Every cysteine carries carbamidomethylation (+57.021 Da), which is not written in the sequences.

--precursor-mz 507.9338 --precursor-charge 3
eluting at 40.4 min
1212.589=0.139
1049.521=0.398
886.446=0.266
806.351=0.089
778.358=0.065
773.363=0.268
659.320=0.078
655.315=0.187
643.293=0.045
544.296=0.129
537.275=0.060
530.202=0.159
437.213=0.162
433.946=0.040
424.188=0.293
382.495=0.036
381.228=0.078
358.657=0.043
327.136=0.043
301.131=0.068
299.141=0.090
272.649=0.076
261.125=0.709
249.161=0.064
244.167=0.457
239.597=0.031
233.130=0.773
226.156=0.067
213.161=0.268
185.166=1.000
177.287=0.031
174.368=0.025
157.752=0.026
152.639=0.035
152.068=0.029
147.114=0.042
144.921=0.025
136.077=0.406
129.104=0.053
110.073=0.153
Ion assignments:
  147.11 y1+ +K
  244.17 y2+ +P
  381.23 y3+ +H
  544.30 y4+ +Y
  272.65 y4++
  659.32 y5+ +D
  773.36 y6+ +N
  886.45 y7+ +L
  1049.52 y8+ +Y
  1212.59 y9+ +Y
  655.32 y10++ +P
  437.21 y10+++
  213.16 b2+ +VL
  129.10 y1-H2O+
  226.16 y2-H2O+
  185.17 a2+
  233.13 internal PY-CO
  261.13 internal PY
  299.14 internal YY-CO
  301.13 internal YH
  327.14 internal YY
  424.19 internal PYY
  530.20 internal NDYH
  537.28 internal LPYY
  110.07 imm H
  136.08 imm Y
Ranked matches:
1. VLPYYLNDYHPK	99%
Modified residues: none
Elemental formula: C74H104N16O19
Monoisotopic mass: 1520.7664 Da
Precursor error: +8.7 ppm
Cleavages seen: 10 of 11
Protein: Tigger transposable element-derived protein 4 (TIGD4, Q8IY51)
Residues whose order the peaks leave open: V1-L2

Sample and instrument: Organism: Homo sapiens. Fragmentation method: HCD.